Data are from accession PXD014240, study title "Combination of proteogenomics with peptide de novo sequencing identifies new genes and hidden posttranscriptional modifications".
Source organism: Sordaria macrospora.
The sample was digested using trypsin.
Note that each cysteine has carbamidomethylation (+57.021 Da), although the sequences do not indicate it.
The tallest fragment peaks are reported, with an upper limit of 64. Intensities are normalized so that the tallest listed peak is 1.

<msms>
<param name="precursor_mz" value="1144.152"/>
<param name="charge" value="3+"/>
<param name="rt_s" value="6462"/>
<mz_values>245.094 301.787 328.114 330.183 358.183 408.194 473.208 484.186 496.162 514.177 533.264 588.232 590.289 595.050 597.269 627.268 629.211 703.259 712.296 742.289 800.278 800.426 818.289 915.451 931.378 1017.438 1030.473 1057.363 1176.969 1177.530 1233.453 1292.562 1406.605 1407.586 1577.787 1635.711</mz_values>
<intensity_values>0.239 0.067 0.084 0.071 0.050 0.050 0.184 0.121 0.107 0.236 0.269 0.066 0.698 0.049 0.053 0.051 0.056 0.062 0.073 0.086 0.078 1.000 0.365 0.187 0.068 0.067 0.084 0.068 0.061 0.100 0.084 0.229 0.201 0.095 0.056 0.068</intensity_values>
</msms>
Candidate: (-17.03)-QQPM(+15.99)LDDDDLIDPDDADLNDFDDPLGPSSSR (prob. 0.90)
Molecular formula: C142H212N36O61S
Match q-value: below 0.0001
Protein: Protein YIP (SMACR_00982, A0A8S8ZHH6)
Precursor neutral mass: 3429.434 Da
Residues whose order the peaks leave open: Q1-M4, L10-L18, P24-L25, P27-R31
Assignments: 800.426 [y8+] | 590.289 [y6+] | 533.264 [y5+] | 245.094 [internal PM(+15.99)] | 514.177 [internal PDDAD] | 1292.562 [y12+] | 1406.605 [y13+] | 915.451 [y9+] | 473.208 [internal PM(+15.99)LD] | 484.186 [b4+] | 1177.530 [y11+] | 1030.473 [y10+] | 328.114 [internal DPD] | 712.296 [b6+] | 1057.363 [b9+] | 588.232 [internal PM(+15.99)LDD] | 703.259 [internal PM(+15.99)LDDD] | 597.269 [b5+]